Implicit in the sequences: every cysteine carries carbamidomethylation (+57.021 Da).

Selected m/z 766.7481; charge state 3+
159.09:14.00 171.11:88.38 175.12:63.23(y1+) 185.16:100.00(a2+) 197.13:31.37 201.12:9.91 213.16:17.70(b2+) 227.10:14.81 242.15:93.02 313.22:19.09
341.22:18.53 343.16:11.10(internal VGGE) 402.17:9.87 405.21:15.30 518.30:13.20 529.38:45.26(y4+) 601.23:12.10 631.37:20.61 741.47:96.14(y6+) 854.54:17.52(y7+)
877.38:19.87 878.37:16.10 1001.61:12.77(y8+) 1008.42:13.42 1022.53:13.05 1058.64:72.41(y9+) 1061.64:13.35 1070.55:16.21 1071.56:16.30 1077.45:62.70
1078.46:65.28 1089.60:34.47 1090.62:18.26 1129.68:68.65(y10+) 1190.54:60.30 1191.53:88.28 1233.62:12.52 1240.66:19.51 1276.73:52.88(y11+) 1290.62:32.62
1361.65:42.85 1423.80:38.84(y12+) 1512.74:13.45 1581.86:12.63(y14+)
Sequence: LVGGENFSAFFAGFLPDLLKR
How sure: 0.99
Theoretical neutral mass: 2297.2208 Da | Matched intensity: 40% | Backbone bonds with an ion: 11 of 20 | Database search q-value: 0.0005 | Protein: IPO4/5-like TPR repeats domain-containing protein (DPMN_170487, A0A9D4DXE8) | Organism: Dreissena polymorpha

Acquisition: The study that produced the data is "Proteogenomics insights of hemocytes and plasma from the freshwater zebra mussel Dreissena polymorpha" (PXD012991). Sample origin: Dreissena polymorpha. The peptides come from proteins digested with trypsin. The measurements were made on Q Exactive.